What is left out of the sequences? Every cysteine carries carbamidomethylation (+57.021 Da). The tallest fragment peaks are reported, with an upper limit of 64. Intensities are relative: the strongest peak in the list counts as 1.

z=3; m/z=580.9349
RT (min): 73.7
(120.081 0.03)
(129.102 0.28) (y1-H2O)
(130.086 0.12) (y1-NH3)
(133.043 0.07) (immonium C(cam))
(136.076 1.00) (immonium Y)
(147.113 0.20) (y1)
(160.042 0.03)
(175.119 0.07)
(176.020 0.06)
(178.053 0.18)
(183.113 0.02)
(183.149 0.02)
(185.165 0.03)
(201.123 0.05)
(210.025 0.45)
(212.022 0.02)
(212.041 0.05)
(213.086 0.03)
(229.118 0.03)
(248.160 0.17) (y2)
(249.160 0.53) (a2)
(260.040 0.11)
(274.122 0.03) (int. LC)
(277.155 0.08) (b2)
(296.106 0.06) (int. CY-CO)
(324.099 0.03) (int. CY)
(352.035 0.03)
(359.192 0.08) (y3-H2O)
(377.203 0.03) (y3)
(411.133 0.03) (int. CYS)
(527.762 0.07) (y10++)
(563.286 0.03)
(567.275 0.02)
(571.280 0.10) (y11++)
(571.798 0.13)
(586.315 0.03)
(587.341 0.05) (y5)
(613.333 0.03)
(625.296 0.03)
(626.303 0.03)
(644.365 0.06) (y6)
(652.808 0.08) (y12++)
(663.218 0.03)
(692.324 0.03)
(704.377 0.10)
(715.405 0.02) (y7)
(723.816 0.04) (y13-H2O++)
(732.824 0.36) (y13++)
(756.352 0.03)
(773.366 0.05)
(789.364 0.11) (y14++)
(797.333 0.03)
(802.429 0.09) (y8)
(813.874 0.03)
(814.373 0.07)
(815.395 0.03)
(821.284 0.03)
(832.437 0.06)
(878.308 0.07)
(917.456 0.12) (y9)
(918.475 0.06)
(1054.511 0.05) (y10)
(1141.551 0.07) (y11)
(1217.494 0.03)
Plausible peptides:
- YLCYSHDSAGPIETK (confidence 0.99)
Chemical formula: C76H113N19O26S
Precursor mass error: +0.2 ppm
Intensity explained: 65%
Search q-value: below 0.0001
Precursor neutral mass: 1739.783 Da
Residues the ladder does not order: P11-I12

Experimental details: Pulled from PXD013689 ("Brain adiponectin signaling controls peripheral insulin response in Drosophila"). The sample material stems from Drosophila melanogaster. Co-immunoprecipitation mass spectrometry was used to find endogenous interactors of the Drosophila adiponectin receptor (AdipoR). Myc-tagged AdipoR was pulled down with anti-Myc beads from larvae that express it ubiquitously. Wild-type larvae and larvae expressing an unrelated Myc-tagged seven-pass membrane protein (Smo-myc) served as negative controls, and co-expression with human adiponectin served as a positive control, each in triplicate. Recorded for this sample: material: whole larvae lysate; extract: anti-Myc immunoprecipitation. Protease used: trypsin. For these measurements the instrument was Q Exactive.